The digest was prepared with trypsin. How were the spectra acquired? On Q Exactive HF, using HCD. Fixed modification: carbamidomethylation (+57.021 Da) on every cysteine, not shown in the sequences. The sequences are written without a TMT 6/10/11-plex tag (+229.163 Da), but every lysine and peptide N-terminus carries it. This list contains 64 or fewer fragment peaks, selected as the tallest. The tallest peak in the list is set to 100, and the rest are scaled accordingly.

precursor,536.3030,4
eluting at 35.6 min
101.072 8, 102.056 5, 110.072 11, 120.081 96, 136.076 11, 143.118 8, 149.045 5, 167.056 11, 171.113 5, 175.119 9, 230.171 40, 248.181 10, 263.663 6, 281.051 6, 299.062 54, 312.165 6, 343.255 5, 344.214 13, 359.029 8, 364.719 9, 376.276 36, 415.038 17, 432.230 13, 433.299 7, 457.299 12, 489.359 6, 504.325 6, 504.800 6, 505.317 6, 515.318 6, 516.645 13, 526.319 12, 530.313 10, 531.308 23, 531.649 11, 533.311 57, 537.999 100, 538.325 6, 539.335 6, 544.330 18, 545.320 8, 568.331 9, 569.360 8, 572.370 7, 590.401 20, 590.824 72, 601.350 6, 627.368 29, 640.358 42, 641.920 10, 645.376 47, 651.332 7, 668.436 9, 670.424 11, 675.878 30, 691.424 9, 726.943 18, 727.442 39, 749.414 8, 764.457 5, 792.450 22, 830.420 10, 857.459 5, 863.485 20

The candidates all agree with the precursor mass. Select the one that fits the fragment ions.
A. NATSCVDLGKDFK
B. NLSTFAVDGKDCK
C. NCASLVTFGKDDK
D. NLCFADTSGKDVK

Best fit: B

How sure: 99%
Marked peaks: 120.08 (immonium F); 143.12 (internal AV-CO); 171.11 (internal AV); 230.17 (tag ion); 344.21 (b1); 376.28 (y1); 457.30 (b2); 504.80 (y4^2); 526.32 (b3-H2O); 530.31 (internal DGK); 533.31 (y5^2); 544.33 (b3); 590.82 (y6^2); 627.37 (b4-H2O); 640.36 (y7^2); 645.38 (b4); 651.33 (y3); 675.88 (y8^2); 749.41 (y9^2); 792.45 (b5); 863.49 (b6)